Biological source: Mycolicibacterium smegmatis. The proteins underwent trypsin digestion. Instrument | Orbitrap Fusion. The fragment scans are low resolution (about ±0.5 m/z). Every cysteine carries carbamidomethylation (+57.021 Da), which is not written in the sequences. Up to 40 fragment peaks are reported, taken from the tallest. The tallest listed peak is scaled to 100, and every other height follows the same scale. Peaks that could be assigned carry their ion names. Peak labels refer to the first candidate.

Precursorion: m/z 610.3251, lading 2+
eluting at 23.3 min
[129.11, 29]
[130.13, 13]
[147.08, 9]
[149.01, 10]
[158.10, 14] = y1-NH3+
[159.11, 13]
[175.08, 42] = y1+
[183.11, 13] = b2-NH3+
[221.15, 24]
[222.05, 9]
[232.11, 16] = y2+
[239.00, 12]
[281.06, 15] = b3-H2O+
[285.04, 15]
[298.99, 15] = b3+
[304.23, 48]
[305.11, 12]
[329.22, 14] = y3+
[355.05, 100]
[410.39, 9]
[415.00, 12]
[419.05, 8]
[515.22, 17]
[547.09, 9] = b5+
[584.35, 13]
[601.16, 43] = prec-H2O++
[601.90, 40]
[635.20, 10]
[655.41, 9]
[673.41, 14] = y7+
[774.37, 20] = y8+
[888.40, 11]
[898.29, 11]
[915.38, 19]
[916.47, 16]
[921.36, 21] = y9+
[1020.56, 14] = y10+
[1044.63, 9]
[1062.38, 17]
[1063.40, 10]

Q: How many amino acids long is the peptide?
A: It contains 12 residues.

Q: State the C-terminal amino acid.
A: Residue: arginine (R).

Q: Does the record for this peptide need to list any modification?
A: The answer is no.

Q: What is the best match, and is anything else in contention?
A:
1) KAVFTGGTEPGR (0.99)